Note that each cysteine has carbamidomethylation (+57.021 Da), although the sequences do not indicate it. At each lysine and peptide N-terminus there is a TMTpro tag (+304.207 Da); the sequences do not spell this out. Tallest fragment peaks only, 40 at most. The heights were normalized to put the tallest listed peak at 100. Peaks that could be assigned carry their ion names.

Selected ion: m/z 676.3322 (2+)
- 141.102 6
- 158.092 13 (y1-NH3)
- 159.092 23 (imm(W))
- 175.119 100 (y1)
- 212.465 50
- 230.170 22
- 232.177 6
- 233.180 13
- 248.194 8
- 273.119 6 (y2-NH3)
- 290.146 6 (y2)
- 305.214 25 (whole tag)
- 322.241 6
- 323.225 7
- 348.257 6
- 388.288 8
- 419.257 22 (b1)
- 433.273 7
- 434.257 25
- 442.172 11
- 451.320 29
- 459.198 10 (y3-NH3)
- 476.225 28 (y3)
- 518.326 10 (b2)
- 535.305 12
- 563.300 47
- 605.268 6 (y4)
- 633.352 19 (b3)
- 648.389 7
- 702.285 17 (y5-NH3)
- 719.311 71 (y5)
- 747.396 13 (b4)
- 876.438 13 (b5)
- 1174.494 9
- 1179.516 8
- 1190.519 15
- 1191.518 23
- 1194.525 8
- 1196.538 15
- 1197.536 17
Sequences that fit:
1. NVDNEWDR, 99%
Molecular formula: C51[13C]7H87N15[15N]2O20
Monoisotopic mass: 1350.6489 Da
Mass error: +0.7 ppm
Residues the ladder does not order: none

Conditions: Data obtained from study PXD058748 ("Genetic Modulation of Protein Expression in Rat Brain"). The biological source of the sample is Rattus norvegicus. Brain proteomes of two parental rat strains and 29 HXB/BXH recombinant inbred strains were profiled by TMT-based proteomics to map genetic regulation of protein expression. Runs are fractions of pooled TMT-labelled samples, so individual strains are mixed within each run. Protein digestion was performed with trypsin. These are HCD spectra acquired on Orbitrap Fusion.